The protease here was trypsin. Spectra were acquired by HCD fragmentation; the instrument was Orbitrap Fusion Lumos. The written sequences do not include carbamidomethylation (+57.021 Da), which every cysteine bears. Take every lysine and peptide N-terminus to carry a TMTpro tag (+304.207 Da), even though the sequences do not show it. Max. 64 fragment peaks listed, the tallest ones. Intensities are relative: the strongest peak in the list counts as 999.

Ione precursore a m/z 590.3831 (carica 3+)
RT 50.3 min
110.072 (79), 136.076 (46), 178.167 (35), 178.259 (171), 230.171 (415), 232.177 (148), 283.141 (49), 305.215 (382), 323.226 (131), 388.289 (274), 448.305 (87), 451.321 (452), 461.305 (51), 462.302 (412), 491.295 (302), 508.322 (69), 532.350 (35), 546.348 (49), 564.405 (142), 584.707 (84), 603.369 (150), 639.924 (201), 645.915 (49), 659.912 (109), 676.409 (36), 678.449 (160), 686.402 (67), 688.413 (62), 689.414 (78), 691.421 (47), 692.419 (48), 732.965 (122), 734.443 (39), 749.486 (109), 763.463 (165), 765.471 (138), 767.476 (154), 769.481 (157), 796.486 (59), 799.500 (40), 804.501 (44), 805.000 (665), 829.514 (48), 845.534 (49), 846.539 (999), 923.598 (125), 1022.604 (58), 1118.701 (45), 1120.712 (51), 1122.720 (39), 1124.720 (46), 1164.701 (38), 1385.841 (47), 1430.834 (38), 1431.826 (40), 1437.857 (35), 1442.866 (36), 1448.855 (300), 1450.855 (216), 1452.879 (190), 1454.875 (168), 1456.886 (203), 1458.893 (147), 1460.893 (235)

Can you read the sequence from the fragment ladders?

The precursor has m/z 590.3831 and charge 3+, which gives a neutral mass of 1768.127 Da.

y series (read from the C-terminus; start 19.018, water plus a proton):
y1 451.321: +432.303 = K(+304.21)
y2 564.405: +113.084 = L/I
y3 678.449: +114.044 = N
y4 749.486: +71.037 = A
y5 846.539: +97.053 = P
From the last y ion to the intact peptide (MH+): 922.60 = a gap that fits K(+304.21) + W, after taking off the terminal +304.21 (order open)

With a proton (1.007) as the starting point, the b ladder from the N-terminus reads:
b1 491.295: +490.288 = W with the terminal +304.21
b2 923.598: +432.303 = K(+304.21)

The spectrum matches WKPANLK, whose calculated mass is 1768.118 Da. These steps cannot tell L from I.

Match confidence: very high
Marked peaks:
m/z 283.141: int(PAN)
m/z 305.215: intact tag
m/z 451.321: y1
m/z 462.302: b2²⁺
m/z 491.295: b1
m/z 546.348: b4²⁺
m/z 564.405: y2
m/z 584.707: p-NH3³⁺
m/z 603.369: b5²⁺
m/z 639.924: y6²⁺
m/z 659.912: b6²⁺
m/z 678.449: y3
m/z 749.486: y4
m/z 829.514: y5-NH3
m/z 846.539: y5
m/z 923.598: b2